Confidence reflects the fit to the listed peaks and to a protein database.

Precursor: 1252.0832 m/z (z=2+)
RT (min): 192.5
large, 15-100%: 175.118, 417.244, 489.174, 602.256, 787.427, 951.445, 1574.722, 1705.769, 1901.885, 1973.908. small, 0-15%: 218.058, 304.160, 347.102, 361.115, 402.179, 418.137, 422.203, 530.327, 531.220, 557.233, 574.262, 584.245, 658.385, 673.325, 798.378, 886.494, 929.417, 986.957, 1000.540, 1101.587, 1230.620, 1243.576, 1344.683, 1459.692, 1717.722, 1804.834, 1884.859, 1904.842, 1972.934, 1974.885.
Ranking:
1. LAGC(cam)EAPVMDDNETNVEQLLER (confidence 90%)
Modified residues: carbamidomethylation on C4; Monoisotopic mass: 2502.1367 Da; Error: +6.1 ppm; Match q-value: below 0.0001; Residues the ladder does not order: L1-C4, D11-N12
Marked peaks:
- y16, 1901.885
- y14, 1705.769
- b6, 602.256
- y13, 1574.722
- y16 2+, 951.445
- y6, 787.427
- y3, 417.244
- y1, 175.118
- y17, 1972.934
- y9, 1101.587
- b8, 798.378
- y5, 658.385
- a6, 574.262
- y12, 1459.692
- y2, 304.160
- int. AGC(cam)E, 418.137
- y8, 1000.540
- y4, 530.327
- b5, 531.220
- y17 2+, 986.957
- int. GC(cam), 218.058
- y16-NH3, 1884.859
- y10, 1230.620
- b9, 929.417
- b6-H2O, 584.245
- y15, 1804.834
- y7, 886.494
- int. C(cam)EA, 361.115
- b4, 402.179
- int. GC(cam)E, 347.102

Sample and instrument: Conditions of this sample: organism: Synechococcus; treatment: cyanophage infection. Digest: trypsin. Note that the data were acquired on Q Exactive with HCD fragmentation.